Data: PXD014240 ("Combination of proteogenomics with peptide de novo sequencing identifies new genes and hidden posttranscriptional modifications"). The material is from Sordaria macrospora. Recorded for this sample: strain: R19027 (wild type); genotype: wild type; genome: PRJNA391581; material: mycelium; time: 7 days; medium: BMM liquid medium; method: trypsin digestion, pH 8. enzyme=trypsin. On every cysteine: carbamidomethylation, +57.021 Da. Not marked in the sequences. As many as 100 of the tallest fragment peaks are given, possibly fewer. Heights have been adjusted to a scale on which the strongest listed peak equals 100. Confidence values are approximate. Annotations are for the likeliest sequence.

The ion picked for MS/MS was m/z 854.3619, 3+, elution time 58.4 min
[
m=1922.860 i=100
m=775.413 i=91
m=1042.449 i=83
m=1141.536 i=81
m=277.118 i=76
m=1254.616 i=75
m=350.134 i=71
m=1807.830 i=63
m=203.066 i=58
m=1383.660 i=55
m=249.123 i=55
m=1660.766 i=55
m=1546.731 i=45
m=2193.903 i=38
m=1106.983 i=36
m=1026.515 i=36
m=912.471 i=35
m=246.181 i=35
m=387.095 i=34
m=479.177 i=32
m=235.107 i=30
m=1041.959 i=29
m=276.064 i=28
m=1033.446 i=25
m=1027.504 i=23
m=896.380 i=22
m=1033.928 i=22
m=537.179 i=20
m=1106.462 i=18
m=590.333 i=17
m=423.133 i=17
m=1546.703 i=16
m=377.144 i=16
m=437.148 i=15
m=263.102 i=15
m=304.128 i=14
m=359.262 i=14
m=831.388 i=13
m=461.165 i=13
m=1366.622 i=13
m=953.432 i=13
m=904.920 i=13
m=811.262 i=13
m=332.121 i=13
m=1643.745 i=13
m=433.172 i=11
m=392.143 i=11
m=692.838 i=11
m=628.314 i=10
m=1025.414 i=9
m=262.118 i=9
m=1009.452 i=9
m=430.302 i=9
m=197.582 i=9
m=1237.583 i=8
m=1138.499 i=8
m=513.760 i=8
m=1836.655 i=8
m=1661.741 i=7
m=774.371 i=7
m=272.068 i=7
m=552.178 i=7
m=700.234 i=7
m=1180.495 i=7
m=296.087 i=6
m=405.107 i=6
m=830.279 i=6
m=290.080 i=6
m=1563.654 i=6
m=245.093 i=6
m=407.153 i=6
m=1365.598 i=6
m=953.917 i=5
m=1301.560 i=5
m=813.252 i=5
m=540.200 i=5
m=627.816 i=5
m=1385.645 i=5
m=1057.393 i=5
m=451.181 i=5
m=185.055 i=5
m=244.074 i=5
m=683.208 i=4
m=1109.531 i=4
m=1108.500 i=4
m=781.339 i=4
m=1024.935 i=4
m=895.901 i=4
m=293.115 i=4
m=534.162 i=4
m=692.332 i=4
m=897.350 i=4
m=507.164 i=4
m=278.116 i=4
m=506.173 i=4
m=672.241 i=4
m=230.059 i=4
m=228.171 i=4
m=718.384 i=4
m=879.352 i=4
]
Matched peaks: {"y_2 +VK": 246.181, "y_3 +L": 359.262, "y_4 +A": 430.302, "y_5 +C": 590.333, "y_6 +Q": 718.384, "y_7 +G": 775.413, "y_8 +H": 912.471, "y_9 +N": 1026.515, "y_9 2+": 513.760, "y_10 +D": 1141.536, "y_11 +L": 1254.616, "y_11 2+": 627.816, "y_12 +E": 1383.660, "y_12 2+": 692.332, "y_13 +Y": 1546.731, "y_14 +N": 1660.766, "y_15 +F": 1807.830, "y_16 +D": 1922.860, "y_17 2+ +C": 1041.959, "y_18 2+ +E": 1106.462, "b_2 +SD": 203.066, "b_3 +F": 350.134, "b_4 +E": 479.177, "y_2-H2O": 228.171, "y_11-NH3": 1237.583, "y_12-NH3": 1366.622, "y_14-NH3": 1643.745, "y_15-NH3 2+": 895.901, "y_16-NH3 2+": 953.432, "y_17-NH3 2+": 1033.446, "y_18-H2O": 2193.903, "b_2-H2O": 185.055, "b_3-H2O": 332.121, "b_4-H2O": 461.165, "b_17-H2O 2+": 1057.393, "a_4": 451.181, "internal DF-CO": 235.107, "internal FE-CO": 249.123, "internal FN": 262.118, "internal DF": 263.102, "internal EC-H2O": 272.068, "internal CD": 276.064, "internal FE": 277.118, "internal EC": 290.080, "internal DFN": 377.144, "internal ECD-H2O": 387.095, "internal DFE": 392.143, "internal ECD": 405.107, "internal NYE": 407.153, "internal CDF": 423.133, "internal FEC": 437.148, "internal CDFN": 537.179, "internal DFEC": 552.178}
Best match: SDFECDFNYELDNHGQCALVK
Assignment confidence: 99%
PTMs: only the fixed ones | Elemental formula: C109H157N29O39S2 | Theoretical neutral mass: 2560.0635 Da | Mass error: +0.1 ppm | Matched intensity: 75% | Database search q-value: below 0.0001 | Source protein: Vacuolar protein sorting/targeting protein 10 (SMACR_04327, A0A8S9A505) | Residues whose order the peaks leave open: S1-D2, V20-K21